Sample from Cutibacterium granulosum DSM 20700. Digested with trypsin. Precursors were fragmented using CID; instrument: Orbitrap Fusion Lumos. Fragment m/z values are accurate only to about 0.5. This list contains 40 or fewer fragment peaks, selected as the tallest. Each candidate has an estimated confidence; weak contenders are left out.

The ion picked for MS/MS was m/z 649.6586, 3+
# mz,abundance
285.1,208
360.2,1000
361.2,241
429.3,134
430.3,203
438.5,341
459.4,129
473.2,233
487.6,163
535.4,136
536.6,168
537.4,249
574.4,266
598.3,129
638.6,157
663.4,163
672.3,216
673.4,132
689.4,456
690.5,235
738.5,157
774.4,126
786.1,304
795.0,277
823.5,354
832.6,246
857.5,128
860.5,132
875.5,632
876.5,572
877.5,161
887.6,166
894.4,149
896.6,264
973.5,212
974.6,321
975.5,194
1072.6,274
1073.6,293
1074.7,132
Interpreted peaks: y3 at 360.2 | y7 at 875.5 | y6 at 689.4 | y7^2+ at 438.5 | y8 at 974.6 | b11 at 1072.6 | y5 at 574.4 | y3 iso1 at 361.2 | y6 iso1 at 690.5 | y4 at 473.2 | b7 at 672.3 | b10 at 973.5 | b3 or y2-H2O at 285.1 | y8 iso1 at 975.5 | y11^2+ at 638.6 | y9-H2O^2+ at 535.4 | b5 at 429.3 | b9 at 860.5 | y7-H2O at 857.5
Best match: GVQGSGWGMLVWDTLGQR - secure
Formula: C86H131N25O25S | Calculated mass: 1945.9469 Da | Mass error: +3.6 ppm | Backbone bonds with an ion: 9 of 17 | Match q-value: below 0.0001 | Source protein: Superoxide dismutase (H641_09648, U1ETJ6) | Position in protein: 120-137